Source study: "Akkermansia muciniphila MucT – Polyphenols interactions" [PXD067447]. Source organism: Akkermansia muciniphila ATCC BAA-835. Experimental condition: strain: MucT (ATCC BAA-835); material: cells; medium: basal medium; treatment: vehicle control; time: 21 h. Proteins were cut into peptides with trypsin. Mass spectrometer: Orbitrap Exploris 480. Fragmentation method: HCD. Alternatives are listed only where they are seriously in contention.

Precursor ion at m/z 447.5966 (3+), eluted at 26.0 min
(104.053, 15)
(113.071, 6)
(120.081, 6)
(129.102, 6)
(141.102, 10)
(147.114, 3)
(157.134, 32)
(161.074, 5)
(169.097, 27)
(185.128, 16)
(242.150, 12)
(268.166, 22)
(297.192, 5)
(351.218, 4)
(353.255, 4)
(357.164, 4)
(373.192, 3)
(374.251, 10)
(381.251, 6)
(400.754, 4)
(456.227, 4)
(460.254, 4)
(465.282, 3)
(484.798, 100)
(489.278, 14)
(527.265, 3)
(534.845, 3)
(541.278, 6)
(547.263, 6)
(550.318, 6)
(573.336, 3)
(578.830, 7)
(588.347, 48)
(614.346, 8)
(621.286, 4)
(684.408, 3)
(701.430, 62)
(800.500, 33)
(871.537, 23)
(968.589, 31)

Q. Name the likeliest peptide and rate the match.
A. LAGMPAVIVDRAK
Confidence in the match: 0.99
Competing matches: none

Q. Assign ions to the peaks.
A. y9^2 484.798, y6 701.430, y5 588.347, y7 800.500, a2 157.134, y9 968.589, internal PA 169.097, y8 871.537, internal PAV 268.166, b2 185.128, imm(M) 104.053, y4 489.278, b3 242.150, y3 374.251, internal PA-CO 141.102, y12^2 614.346, y11^2 578.830, y10^2 550.318, y1-H2O 129.102, internal PAVI 381.251, b6 541.278, y6^2 351.218, y7^2 400.754, b4 373.192, y6-NH3 684.408, y1 147.114

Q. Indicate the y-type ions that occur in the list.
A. y1, y3, y4, y5, y6, y7, y8, y9, y10, y11 and y12.

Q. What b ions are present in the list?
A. b2, b3, b4 and b6.

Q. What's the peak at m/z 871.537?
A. m/z 871.537 is y8: the last 8 residues (AVIVDRAK), charge 1+.